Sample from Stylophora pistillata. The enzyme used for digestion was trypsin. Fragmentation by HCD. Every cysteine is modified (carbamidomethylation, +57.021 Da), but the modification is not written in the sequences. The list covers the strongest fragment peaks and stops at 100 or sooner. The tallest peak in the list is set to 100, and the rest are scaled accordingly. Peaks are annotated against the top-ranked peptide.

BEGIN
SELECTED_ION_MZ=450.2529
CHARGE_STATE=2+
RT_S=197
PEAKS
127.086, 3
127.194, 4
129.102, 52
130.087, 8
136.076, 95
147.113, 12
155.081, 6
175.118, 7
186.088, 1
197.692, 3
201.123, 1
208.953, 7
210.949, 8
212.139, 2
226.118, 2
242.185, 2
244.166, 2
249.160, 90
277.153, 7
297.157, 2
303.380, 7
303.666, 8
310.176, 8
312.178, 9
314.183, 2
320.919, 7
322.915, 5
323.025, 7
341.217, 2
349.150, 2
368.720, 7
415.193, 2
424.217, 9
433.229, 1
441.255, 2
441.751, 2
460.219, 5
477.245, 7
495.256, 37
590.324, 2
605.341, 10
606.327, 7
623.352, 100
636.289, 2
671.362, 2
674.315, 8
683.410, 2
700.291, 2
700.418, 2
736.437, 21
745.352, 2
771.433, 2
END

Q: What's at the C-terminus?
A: K = lysine.

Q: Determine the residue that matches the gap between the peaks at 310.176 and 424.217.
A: Between the peaks lies a gap of 114.041, matching asparagine (N), for which the residue mass is 114.043.

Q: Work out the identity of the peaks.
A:
y1+ 147.113
y2+ 310.176
y3+ 424.217
y4+ 495.256
y5+ 623.352
y5++ 312.178
y6+ 736.437
y6++ 368.720
b2+ 277.153
b5+ 590.324
y1-H2O+ 129.102
y1-NH3+ 130.087
y4-H2O+ 477.245
y5-NH3+ 606.327
y5-NH3++ 303.666
a2+ 249.160
precursor-H2O++ 441.255
internal-AN 186.088
internal-IK 242.185
internal-KAN 314.183
internal-ANY 349.150
immonium Y 136.076

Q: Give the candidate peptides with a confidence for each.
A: YIKANYK - 99%

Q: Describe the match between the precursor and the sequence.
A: Using the theoretical m/z of 450.2529, one obtains an error of 0.0 ppm.